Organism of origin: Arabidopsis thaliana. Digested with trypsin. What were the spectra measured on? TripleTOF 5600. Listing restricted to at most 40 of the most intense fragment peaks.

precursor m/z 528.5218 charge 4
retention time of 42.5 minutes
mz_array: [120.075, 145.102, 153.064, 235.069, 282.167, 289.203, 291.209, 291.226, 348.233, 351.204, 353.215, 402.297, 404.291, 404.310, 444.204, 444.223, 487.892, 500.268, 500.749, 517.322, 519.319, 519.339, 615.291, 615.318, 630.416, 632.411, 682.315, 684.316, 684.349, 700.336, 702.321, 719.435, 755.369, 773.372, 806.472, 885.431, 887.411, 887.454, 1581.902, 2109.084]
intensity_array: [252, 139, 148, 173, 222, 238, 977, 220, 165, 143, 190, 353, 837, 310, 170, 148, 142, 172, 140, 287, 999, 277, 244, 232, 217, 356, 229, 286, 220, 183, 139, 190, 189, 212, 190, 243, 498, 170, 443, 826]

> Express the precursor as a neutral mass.
The value is 2110.058 Da, the product of (m/z − 1.00728) and 4.

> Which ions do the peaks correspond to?
y1 = 291.209 | y2 = 404.291 | y3 = 519.319 | y4 = 632.411 | y5 = 719.435 | y6 = 806.472 | b1 = 282.167 | b3 = 500.268 | b4 = 615.291 | b5 = 702.321 | b6 = 773.372 | b7 = 887.411 | b7++ = 444.204 | b8++ = 500.749 | b5-H2O = 684.316 | b6-H2O = 755.369

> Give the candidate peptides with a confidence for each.
[iTRAQ4plex]-HAFDSANLASM[Oxidation]SSLDLK[iTRAQ4plex]
Estimated probability: 99%

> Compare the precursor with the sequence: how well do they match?
The theoretical m/z is 528.5225, which gives an error of -1.3 ppm.

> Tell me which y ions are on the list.
y1, y2, y3, y4, y5 and y6.

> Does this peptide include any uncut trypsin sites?
There are none.

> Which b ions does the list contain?
b1, b3, b4, b5, b6, b7 and b8.